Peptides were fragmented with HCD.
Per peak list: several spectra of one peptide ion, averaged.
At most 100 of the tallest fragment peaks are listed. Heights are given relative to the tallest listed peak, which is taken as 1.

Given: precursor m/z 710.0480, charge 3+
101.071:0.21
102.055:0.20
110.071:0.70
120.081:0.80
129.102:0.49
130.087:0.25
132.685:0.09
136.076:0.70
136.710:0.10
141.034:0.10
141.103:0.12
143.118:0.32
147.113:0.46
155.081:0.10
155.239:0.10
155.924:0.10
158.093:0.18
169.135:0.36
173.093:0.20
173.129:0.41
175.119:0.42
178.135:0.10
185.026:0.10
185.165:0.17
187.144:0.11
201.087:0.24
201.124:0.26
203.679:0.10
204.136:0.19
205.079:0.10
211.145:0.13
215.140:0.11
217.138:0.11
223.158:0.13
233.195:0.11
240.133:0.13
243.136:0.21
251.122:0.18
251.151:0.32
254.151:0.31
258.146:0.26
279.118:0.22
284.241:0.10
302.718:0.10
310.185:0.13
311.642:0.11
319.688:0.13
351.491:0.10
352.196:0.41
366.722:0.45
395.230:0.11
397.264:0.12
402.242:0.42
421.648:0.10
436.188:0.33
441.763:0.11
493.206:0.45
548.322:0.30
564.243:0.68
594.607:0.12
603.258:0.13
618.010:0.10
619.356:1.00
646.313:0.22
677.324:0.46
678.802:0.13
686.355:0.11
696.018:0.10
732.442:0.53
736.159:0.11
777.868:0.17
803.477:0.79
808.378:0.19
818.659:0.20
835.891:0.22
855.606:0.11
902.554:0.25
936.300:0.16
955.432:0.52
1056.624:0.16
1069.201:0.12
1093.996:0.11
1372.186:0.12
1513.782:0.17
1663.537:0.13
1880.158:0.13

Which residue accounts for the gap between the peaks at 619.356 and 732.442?
Measured gap 113.086 versus residue mass 113.084: a match to leucine or isoleucine (L/I).

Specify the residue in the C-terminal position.
K, that is, lysine.

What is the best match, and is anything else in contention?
{"HLTPVALAVATVFMLAGC(cam)EK": "confident"}

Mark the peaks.
b6: 619.356
F immonium: 120.081
b8: 803.477
H immonium: 110.071
y5: 564.243
b7: 732.442
y8: 955.432
y1-H2O: 129.102
y1: 147.113
y6: 677.324
y4: 493.206
b7++: 366.722
b8++: 402.242
b3: 352.196
internal TV-CO: 173.129
y3: 436.188
b2: 251.151
b5: 548.322
y2-H2O: 258.146
internal TV: 201.124
y1-NH3: 130.087
b9: 902.554
internal FM: 279.118
E immonium: 102.055
internal AT: 173.093
y7: 808.378
internal FM-CO: 251.122
b11-H2O: 1056.624
a2: 223.158
b6++: 310.185
internal LT: 215.140
internal LT-CO: 187.144
internal AT-H2O: 155.081

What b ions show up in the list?
b2, b3, b5, b6, b7, b8 and b9.